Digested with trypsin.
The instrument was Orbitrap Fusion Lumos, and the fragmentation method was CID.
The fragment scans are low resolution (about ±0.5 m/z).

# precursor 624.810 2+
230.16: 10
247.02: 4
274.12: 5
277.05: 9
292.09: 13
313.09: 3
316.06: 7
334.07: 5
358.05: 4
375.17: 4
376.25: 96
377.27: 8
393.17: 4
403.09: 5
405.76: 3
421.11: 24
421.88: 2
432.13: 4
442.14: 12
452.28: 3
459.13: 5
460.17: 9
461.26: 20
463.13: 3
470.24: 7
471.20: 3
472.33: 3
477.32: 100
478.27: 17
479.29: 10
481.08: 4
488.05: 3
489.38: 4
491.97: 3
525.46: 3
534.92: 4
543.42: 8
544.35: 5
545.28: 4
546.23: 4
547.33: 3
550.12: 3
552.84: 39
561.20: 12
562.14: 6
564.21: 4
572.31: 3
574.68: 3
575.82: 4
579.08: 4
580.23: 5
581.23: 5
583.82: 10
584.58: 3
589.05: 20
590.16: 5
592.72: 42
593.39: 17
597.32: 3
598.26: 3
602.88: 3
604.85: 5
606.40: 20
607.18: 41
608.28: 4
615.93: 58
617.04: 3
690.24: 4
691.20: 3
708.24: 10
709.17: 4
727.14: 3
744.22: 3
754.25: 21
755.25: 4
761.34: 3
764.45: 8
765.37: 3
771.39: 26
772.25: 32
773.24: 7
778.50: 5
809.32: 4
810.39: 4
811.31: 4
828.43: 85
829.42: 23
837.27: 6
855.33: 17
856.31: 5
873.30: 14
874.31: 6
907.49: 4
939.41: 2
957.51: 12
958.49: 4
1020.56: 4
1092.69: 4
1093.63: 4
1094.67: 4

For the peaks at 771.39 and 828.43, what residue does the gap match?
The peaks are 57.04 apart, matching glycine (G) with residue mass 57.02.

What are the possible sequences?
SGFEGM[Oxidation]FTK[TMT6plex] (prob. 99%)

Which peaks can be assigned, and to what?
* 477.32 = y2+
* 376.25 = y1+
* 828.43 = y5+
* 615.93 = precursor-H2O++
* 607.18 = b6-H2O+
* 552.84 = y7++
* 772.25 = b7+
* 771.39 = y4+
* 421.11 = b4+
* 829.42 = y5+ isotope
* 754.25 = b7-H2O+
* 606.40 = y3-H2O+
* 855.33 = b8-H2O+
* 478.27 = y2+ isotope
* 873.30 = b8+
* 292.09 = b3+
* 957.51 = y6+
* 460.17 = b5-H2O+
* 377.27 = y1+ isotope
* 773.24 = b7+ isotope
* 874.31 = b8+ isotope
* 274.12 = b3-H2O+
* 856.31 = b8-H2O+ isotope
* 403.09 = b4-H2O+
* 755.25 = b7-H2O+ isotope
* 810.39 = y5-H2O+
* 608.28 = b6-H2O+ isotope
* 393.17 = a4+
* 958.49 = y6+ isotope
* 939.41 = y6-H2O+

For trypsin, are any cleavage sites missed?
None present.